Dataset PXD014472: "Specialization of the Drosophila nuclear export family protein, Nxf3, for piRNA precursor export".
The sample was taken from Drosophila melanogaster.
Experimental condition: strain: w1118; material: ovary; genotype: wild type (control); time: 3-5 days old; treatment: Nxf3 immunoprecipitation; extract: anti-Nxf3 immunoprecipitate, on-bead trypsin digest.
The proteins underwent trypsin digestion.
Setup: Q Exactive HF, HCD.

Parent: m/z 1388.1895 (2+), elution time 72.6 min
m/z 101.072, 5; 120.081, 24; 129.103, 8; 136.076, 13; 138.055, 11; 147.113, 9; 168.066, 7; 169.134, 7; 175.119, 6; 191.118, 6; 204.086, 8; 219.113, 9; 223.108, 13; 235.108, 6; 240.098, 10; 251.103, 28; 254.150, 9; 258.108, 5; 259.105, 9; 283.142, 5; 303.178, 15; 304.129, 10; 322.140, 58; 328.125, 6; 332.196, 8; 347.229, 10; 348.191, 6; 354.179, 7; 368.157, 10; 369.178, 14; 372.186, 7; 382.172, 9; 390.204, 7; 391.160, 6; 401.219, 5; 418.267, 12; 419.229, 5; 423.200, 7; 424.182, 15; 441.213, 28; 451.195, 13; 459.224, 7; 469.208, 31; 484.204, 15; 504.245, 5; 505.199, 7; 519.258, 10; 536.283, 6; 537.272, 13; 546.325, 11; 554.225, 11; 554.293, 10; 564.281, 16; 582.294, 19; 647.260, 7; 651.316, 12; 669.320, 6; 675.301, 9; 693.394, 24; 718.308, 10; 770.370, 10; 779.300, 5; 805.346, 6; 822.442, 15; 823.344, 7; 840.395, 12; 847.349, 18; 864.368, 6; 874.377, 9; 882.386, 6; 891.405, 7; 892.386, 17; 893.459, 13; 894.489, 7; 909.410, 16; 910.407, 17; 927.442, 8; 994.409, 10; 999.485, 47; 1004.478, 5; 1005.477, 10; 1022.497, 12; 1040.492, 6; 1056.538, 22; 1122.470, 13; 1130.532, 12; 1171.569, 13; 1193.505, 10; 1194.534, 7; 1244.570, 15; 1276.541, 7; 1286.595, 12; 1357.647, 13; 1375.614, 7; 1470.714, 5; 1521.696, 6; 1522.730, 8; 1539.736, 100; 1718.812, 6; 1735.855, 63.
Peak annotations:
y1 147.113
y3 347.229
y4 418.267
y5 546.325
y6 693.394
y7 822.442
y9 1056.538
y10 1171.569
y11 1286.595
y14 1539.736
y14++ 770.370
y16 1735.855
b2 251.103
b3 322.140
b4 469.208
b5 582.294
b6 669.320
b8 840.395
y1-H2O 129.103
b3-H2O 304.129
b4-H2O 451.195
b5-H2O 564.281
b6-H2O 651.316
b9-H2O 909.410
b10-H2O 1022.497
a2 223.108
a4 441.213
int AF-CO 191.118
int AF 219.113
int YA 235.108
int VPG 254.150
int SNG 259.105
int AFL 332.196
int FLS 348.191
int PGVD 369.178
int LSNG 372.186
int AFLS 419.229
int PGVDD 484.204
imm(Q) 101.072
imm(F) 120.081
imm(Y) 136.076
b9-H2O isotope 910.407
Match: SYAFLSNGSLPVPGVDDYAEFQATVK
Estimated probability: 0.99
Molecular formula: C127H187N29O41 | Mass error: +7.4 ppm | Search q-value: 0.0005 | Measured neutral mass: 2774.364 Da | Stretches of unproven order: S1-Y2, N7-G8, S9-L10, P11-V12, P13-V15, Y18-A19, T24-V25